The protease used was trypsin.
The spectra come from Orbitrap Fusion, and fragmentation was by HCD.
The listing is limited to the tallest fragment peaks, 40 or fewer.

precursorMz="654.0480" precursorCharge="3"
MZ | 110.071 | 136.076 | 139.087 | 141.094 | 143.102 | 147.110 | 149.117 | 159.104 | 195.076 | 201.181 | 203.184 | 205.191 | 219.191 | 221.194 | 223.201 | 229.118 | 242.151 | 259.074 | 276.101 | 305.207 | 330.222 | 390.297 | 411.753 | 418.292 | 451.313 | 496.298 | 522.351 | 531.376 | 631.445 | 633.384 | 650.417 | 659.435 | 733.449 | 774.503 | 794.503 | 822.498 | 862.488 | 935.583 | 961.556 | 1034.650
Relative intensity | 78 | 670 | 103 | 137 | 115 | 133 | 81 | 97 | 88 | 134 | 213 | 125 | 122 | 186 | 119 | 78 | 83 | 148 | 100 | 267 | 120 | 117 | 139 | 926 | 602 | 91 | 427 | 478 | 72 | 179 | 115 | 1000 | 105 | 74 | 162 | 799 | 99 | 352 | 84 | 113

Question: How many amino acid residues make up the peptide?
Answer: Number of residues: 11.

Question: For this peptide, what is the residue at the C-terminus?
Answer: Lysine, symbol K.

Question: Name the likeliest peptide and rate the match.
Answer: (+304.21)-IIQYIVEM(+15.99)QAK(+304.21) [confident]

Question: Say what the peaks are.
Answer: 136.08 (imm Y); 229.12 (internal VE); 276.10 (internal M(+15.99)Q); 390.30 (a1); 418.29 (b1); 451.31 (y1); 522.35 (y2); 531.38 (b2); 631.45 (a3); 633.38 (y3-17); 650.42 (y3); 659.44 (b3); 733.45 (y4-64); 794.50 (a4); 822.50 (b4); 862.49 (y5-64); 935.58 (b5); 961.56 (y6-64); 1034.65 (b6)

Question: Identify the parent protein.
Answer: Titin (A0A480SN35), residues 17937 to 17947; the same sequence is also encoded elsewhere (other genes: 20).

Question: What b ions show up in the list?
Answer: b1, b2, b3, b4, b5 and b6.

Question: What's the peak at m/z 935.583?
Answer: The annotation at m/z 935.583 is b5, which stands for the first 5 residues (IIQYI), charge 1+.